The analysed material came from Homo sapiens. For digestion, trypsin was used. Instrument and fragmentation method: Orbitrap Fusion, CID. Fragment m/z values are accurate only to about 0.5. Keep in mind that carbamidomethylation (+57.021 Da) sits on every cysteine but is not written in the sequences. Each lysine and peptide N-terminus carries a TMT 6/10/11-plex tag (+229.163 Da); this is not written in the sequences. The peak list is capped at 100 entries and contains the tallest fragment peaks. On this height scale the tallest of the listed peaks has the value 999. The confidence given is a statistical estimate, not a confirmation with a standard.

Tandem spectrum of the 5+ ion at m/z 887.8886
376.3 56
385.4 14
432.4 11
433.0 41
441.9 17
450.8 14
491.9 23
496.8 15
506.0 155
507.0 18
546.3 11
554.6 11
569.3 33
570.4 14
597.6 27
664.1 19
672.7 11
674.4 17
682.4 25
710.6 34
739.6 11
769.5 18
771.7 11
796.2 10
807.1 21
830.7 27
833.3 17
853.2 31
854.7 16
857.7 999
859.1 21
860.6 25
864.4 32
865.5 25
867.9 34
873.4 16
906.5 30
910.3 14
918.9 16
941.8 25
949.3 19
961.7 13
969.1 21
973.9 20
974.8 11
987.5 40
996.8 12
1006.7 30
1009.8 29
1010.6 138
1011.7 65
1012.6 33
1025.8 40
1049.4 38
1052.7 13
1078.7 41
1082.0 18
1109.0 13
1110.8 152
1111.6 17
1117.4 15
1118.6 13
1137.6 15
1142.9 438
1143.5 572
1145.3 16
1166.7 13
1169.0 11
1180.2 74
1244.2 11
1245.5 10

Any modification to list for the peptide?
Nope.

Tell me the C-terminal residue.
Lysine (K)

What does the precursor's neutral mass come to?
First m/z − 1.00728, then × 5: 4434.407 Da.

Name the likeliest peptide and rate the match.
TTHLSIQPPSADLEVQAGQEDVKLPEGPVHEGAGLK (very high, 99%)

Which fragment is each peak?
mz,ion
1142.9,y29^3
506.0,b7^2
1010.6,b7
1011.7,b7 M+1
376.3,y1
710.6,y12^2
569.3,b3
1009.8,b17^2
597.6,y10^2
682.4,b4
860.6,b14^2
570.4,b3 M+1

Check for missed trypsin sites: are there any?
Missed sites: 1, after K23.

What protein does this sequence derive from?
Protein AHNAK2 (AHNAK2, Q8IVF2), residues 4343 to 4378.